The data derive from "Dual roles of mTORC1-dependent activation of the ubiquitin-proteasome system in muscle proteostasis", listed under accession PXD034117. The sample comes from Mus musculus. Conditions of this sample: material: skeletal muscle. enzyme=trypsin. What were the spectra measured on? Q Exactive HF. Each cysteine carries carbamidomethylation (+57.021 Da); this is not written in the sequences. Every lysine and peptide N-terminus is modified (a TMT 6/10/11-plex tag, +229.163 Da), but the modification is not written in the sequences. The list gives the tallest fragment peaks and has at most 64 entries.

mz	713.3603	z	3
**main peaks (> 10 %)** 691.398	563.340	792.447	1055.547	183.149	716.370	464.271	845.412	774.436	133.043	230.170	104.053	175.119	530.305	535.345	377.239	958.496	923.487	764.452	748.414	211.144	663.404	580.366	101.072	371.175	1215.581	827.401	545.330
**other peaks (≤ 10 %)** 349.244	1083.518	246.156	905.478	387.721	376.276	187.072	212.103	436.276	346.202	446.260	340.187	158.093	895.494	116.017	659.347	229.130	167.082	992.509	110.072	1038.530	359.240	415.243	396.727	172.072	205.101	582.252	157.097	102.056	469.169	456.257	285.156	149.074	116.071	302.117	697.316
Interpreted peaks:
imm. Q 101.072
imm. E 102.056
imm. M 104.053
imm. C(cam) 133.043
y1-NH3 158.093
int. GN 172.072
y1 175.119
int. PI-CO 183.149
int. EG 187.072
int. PI 211.144
y2-NH3 229.130
intact tag 230.170
y2 246.156
int. GNI 285.156
int. PIE 340.187
a1 349.244
y3 359.240
int. CPI 371.175
b1 377.239
a2 436.276
b2-H2O 446.260
y4-NH3 456.257
b2 464.271
y5 530.305
a3 535.345
b3-H2O 545.330
b3 563.340
y6 659.347
a4 663.404
b4 691.398
y7 716.370
a5 764.452
b5-H2O 774.436
b5 792.447
y8-H2O 827.401
y8 845.412
a6 895.494
b6-H2O 905.478
b6 923.487
y9 958.496
y10-NH3 1038.530
y10 1055.547
b7 1083.518
y11 1215.581
Call: FSVQTMCPIEGEGNIAR
Confidence: near certain, 99%
Modifications: only the fixed ones
Formula: C88[13C]4H149N24[15N]O29S2
Calculated mass: 2137.0499 Da
Precursor mass error: +4.3 ppm
Matched intensity: 89%
Cleavages seen: 15 of 16
Protein match: Aminoacyl tRNA synthase complex-interacting multifunctional protein 2 (Aimp2, Q8R010)
Protein positions: 199-215
Taxon: Mus musculus
Precursor neutral mass: 2137.059 Da
Order not shown by the fragments: G13-N14